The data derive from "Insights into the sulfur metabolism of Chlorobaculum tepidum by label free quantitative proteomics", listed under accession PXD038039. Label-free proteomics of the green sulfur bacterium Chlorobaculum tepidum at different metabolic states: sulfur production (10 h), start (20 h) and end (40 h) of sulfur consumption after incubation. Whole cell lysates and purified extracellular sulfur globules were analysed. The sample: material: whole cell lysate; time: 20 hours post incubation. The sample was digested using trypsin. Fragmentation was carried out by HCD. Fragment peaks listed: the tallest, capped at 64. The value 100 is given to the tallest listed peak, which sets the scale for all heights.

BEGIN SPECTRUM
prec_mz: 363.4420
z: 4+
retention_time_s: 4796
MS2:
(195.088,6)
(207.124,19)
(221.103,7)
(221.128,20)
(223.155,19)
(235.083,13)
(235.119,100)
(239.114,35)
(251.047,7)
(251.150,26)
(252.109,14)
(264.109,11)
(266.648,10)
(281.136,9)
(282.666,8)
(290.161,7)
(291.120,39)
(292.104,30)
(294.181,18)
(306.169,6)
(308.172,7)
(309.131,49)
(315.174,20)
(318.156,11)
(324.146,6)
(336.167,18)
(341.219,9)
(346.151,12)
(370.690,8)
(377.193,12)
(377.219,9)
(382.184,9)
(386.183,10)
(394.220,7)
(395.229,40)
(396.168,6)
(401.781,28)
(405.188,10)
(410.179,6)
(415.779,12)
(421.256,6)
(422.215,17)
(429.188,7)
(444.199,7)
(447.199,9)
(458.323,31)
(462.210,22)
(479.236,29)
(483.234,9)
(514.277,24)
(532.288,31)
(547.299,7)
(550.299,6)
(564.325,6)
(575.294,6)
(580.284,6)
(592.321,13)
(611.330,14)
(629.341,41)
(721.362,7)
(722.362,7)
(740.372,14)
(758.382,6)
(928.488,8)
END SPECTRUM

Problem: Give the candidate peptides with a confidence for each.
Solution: TGNHLGIEPHTFK (99%)

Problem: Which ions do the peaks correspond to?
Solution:
mz,ion
266.648,y4^2
294.181,y2
306.169,y5-H2O^2
308.172,internal HLG
309.131,internal GNH
315.174,y5^2
318.156,internal PHT-H2O
336.167,internal PHT
370.690,y6-H2O^2
377.219,y3-H2O
382.184,a4
386.183,internal HTF
395.229,y3
410.179,b4
421.256,internal HLGI
422.215,internal GNHL
483.234,internal PHTF
514.277,y4-H2O
532.288,y4
580.284,b6
611.330,y5-H2O
629.341,y5
740.372,y6-H2O
758.382,y6
928.488,y8

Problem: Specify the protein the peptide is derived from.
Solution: DsrK protein (dsrK, Q8KAC0), residues 219 to 231.

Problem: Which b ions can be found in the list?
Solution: b4 and b6.

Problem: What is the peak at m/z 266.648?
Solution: What appears at m/z 266.648 is y4^2, namely the last 4 residues (HTFK), charge 2+.

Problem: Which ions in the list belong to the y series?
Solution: y2, y3, y4, y5, y6 and y8.